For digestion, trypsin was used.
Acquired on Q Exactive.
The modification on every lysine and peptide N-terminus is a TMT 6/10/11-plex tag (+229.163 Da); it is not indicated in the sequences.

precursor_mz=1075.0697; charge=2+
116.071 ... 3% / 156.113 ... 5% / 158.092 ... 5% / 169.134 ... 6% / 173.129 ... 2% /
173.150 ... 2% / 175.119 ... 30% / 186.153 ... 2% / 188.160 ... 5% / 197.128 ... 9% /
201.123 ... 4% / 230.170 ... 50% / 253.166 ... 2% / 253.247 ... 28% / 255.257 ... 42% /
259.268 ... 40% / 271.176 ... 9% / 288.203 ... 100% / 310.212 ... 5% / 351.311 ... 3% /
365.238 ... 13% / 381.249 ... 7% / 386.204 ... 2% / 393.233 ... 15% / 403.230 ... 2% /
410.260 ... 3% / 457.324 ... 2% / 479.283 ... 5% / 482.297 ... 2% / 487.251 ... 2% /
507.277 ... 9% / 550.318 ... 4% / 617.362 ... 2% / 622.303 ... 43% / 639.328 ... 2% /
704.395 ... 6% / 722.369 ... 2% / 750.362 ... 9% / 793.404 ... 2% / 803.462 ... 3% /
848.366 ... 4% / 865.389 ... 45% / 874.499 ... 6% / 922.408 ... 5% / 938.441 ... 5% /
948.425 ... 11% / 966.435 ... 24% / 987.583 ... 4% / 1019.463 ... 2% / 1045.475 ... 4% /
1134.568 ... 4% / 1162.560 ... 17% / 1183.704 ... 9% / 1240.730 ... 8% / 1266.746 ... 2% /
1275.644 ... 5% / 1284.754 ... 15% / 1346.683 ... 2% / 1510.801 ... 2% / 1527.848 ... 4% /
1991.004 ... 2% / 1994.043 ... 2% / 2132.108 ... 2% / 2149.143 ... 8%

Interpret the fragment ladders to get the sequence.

The neutral mass is 2148.125 Da for the 2+ precursor at m/z 1075.0697.

y series, C-terminal residue first, counted from water plus a proton (19.018):
y1 175.119: +156.101 = R
y2 288.203: +113.084 = L/I
y3 403.230: +115.027 = D
y5 617.362: +214.132 = possibly L/I + T (order not shown)
y6 704.395: +87.033 = S
y7 803.462: +99.067 = V
y8 874.499: +71.037 = A
y9 987.583: +113.084 = L/I
y11 1183.704: +196.121 = possibly P + V (order not shown)
y12 1284.754: +101.050 = T
y14 1527.848: +243.094 = possibly D + Q, or E + N, or G + W (order not shown)
Subtract the last y ion from the whole peptide (MH+): 621.28 = a stretch that the mass alone does not identify

b ions read from the N-terminal end; the starting point is a proton (1.007):
b1 393.233: +392.226 = Y with the terminal +229.16
b2 507.277: +114.044 = N
b3 622.303: +115.026 = D
b4 750.362: +128.059 = Q
b5 865.389: +115.027 = D
b6 966.435: +101.046 = T
b8 1162.560: +196.125 = possibly P + V (order not shown)
b9 1275.644: +113.084 = L/I
b10 1346.683: +71.039 = A

Putting the steps together: YNDQDT{196.125}LAVS{214.132}DLR. This is not a full sequence. I and L are not distinguished.

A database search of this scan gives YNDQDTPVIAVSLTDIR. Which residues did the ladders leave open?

196.125 Da is PV, whose residues add up to 196.121.
214.132 Da is LT, whose residues add up to 214.132.
Calculated mass 2148.127 Da; observed 2148.125 Da.

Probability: 99%
Explained peaks: y1-NH3+ at 158.092, int. PV-CO at 169.134, int. SL-CO at 173.129, y1+ at 175.119, int. PV at 197.128, int. SL at 201.123, cleaved tag at 230.170, y2-NH3+ at 271.176, y2+ at 288.203, int. PVI at 310.212, a1+ at 365.238, int. PVIA at 381.249, y3-NH3+ at 386.204, b1+ at 393.233, y3+ at 403.230, a2+ at 479.283, y4-NH3+ at 487.251, b2+ at 507.277, y5+ at 617.362, b3+ at 622.303, y6+ at 704.395, a4+ at 722.369, b4+ at 750.362, y7+ at 803.462, b5-NH3+ at 848.366, b5+ at 865.389, y8+ at 874.499, a6+ at 938.441, b6-H2O+ at 948.425, b6+ at 966.435, y9+ at 987.583, b7-H2O+ at 1045.475, a8+ at 1134.568, b8+ at 1162.560, y11+ at 1183.704, y12-H2O+ at 1266.746, b9+ at 1275.644, y12+ at 1284.754, b10+ at 1346.683, y14-NH3+ at 1510.801, y14+ at 1527.848, p+ at 2149.143